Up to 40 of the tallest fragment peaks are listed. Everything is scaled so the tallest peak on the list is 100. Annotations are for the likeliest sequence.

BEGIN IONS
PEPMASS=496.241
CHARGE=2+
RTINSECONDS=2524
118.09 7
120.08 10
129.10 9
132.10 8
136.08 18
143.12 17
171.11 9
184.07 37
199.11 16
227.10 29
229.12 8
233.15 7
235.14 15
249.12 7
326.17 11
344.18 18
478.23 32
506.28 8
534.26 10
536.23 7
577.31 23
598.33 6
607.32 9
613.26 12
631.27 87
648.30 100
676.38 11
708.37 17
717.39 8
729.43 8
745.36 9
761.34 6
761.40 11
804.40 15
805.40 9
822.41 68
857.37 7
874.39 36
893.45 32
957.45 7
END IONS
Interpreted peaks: 118.09 (y1 +V), 344.18 (y3 +PE), 534.26 (b4), 648.30 (b5 +N), 745.36 (b6 +P), 874.39 (b7 +E), 229.12 (y2-H2O), 326.17 (y3-H2O), 631.27 (b5-NH3), 857.37 (b7-NH3), 120.08 (imm F)
Peptide candidates:
1) KEFENPEV (fairly confident, 95%)
Molecular formula: C44H66N10O16
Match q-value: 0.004
Protein: Double-strand-break repair protein rad21 homolog (RAD21, O60216)
Observed mass: 990.467 Da
Residues the ladder does not order: K1-E4

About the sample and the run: The origin of the sample is Homo sapiens. The sample: material: primary tumor tissue (large intestine); clinical group: colorectal adenocarcinoma; extract: HLA class I peptides (W6/32 immunoprecipitation). No digest: the peptides were measured without adding a protease. The spectra were recorded on Orbitrap Ascend.